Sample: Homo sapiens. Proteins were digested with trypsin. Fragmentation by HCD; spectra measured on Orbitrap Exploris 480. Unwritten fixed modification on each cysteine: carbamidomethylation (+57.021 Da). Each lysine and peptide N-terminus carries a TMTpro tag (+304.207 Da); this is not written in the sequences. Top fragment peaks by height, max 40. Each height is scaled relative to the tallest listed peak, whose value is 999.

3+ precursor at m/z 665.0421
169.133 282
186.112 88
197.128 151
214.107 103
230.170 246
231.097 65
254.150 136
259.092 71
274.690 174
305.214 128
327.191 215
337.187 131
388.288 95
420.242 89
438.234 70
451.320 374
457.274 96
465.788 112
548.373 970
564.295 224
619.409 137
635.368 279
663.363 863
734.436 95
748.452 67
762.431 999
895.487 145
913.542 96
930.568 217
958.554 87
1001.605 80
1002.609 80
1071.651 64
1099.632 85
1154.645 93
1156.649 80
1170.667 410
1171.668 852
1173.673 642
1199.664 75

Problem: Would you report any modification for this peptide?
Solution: No modification to report.

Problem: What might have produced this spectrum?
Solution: DSGVVPVGTEEAPK
Conf.: 99%

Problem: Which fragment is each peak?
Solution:
762.431  b5
548.373  y2
663.363  b4
451.320  y1
169.133  internal VP-28
635.368  a4
564.295  b3
274.690  y2^2+
197.128  internal VP
619.409  y3
254.150  internal PVG
305.214  cleaved tag
734.436  a5
420.242  b1
958.554  b7
259.092  internal EE
748.452  y4
231.097  internal TE

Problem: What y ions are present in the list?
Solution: y1, y2, y3 and y4.

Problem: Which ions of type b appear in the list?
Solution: b1, b3, b4, b5 and b7.